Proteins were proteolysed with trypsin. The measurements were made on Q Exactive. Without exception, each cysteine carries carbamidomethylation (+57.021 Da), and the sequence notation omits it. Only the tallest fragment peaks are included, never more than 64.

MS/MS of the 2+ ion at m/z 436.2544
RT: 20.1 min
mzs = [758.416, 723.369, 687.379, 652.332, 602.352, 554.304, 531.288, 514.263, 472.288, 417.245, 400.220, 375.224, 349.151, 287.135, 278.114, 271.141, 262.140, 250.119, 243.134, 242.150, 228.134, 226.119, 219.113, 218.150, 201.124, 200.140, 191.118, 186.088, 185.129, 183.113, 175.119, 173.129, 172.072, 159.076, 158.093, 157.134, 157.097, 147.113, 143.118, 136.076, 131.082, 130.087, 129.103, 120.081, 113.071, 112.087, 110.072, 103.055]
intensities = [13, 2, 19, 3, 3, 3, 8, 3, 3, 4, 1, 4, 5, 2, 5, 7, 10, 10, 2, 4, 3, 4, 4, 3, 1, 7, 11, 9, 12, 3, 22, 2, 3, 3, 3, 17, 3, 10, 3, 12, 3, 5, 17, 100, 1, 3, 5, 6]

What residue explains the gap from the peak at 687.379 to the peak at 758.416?
They sit 71.037 apart, and that matches alanine (A) (residue mass 71.037).

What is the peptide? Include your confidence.
LAGVNIER
Estimated confidence: confident, 99%

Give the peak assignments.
{"y1": 175.119, "y6": 687.379, "a2": 157.134, "y7": 758.416, "b2": 185.129, "y4": 531.288, "int. GVN": 271.141, "b3": 242.150, "y3": 417.245, "y1-NH3": 158.093, "int. AGV": 228.134, "y4-NH3": 514.263, "imm R-NH3": 112.087, "y2-NH3": 287.135, "y3-NH3": 400.220}

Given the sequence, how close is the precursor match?
Compared with the calculated m/z (436.2534), the error amounts to +2.2 ppm.